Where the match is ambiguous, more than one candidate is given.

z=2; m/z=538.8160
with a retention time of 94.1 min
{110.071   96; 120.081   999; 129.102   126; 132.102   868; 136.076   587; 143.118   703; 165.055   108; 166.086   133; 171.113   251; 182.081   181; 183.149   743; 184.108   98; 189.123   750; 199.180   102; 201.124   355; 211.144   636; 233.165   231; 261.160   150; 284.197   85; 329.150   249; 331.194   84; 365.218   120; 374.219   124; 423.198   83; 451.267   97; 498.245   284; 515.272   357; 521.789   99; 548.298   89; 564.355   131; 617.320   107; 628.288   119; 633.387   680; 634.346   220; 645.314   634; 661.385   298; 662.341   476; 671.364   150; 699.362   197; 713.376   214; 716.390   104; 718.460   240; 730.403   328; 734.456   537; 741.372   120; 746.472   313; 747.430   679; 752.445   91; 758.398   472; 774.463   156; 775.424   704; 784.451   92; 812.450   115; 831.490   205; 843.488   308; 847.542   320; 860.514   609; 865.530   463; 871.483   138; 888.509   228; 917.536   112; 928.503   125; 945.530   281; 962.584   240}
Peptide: NPFRFLLGL (99%)
Bond coverage: 8 of 8
Protein match: Neutral amino acid transporter A (SLC1A4, P43007)
Protein positions: 324-332
Organism: Homo sapiens
Precursor neutral mass: 1075.617 Da
Order taken from the database: none
Peak annotations: imm. F 120.081 | y1 132.102 | y2 189.123 | b6 775.424 | a6 747.430 | b5-NH3 645.314 | a7 860.514 | b5 662.341 | b6-NH3 758.398 | y7 865.530 | b4 515.272 | PFRFL internal 661.385 | b4-NH3 498.245 | b8 945.530 | y2-H2O 171.113 | y6 718.460 | y8 962.584 | b7 888.509 | a5 634.346 | PFRFLL internal 774.463 | b7-NH3 871.483 | b8-NH3 928.503 | a8 917.536 | a2 184.108 | PFRF internal 548.298 | y3-H2O 284.197

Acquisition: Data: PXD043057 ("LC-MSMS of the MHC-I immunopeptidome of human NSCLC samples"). Derived from Homo sapiens. Experimental condition: material: lung tumor tissue; clinical group: non-small cell lung carcinoma; extract: MHC class I immunoprecipitation (W6/32), eluted peptides. No enzymatic digestion preceded the measurement of these peptides. Data were collected on orbitrap.